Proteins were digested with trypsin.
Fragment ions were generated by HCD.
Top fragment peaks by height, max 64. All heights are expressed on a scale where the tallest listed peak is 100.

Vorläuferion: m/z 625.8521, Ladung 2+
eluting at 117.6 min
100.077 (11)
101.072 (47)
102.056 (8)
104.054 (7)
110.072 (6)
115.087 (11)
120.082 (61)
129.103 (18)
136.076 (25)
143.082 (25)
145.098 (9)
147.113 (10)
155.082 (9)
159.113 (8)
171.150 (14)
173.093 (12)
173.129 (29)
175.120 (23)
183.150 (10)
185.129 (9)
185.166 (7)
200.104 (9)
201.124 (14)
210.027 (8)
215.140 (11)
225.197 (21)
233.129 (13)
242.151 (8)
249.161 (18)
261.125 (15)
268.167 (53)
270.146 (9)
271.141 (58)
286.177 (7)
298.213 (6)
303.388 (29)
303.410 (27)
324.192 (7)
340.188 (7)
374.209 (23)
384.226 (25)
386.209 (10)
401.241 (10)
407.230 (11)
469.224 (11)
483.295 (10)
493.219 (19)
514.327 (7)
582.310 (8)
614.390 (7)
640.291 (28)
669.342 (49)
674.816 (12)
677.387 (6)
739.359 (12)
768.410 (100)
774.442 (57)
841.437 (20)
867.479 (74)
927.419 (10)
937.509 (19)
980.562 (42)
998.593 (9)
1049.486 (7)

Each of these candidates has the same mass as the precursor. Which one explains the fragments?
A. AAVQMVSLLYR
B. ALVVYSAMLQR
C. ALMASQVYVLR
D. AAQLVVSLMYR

Option D: AAQLVVSLMYR. b and y ions matched in the spectrum: 3 for A, 2 for B, 2 for C and 11 for D.

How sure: near certain, 99%
Ion assignments: 175.12 is y1, 469.22 is y3, 582.31 is y4, 669.34 is y5, 768.41 is y6, 867.48 is y7, 980.56 is y8, 143.08 is b2, 271.14 is b3, 384.23 is b4, 483.30 is b5, 115.09 is a2, 268.17 is int VVS-H2O, 286.18 is int VVS, 101.07 is imm. Q, 104.05 is imm. M, 136.08 is imm. Y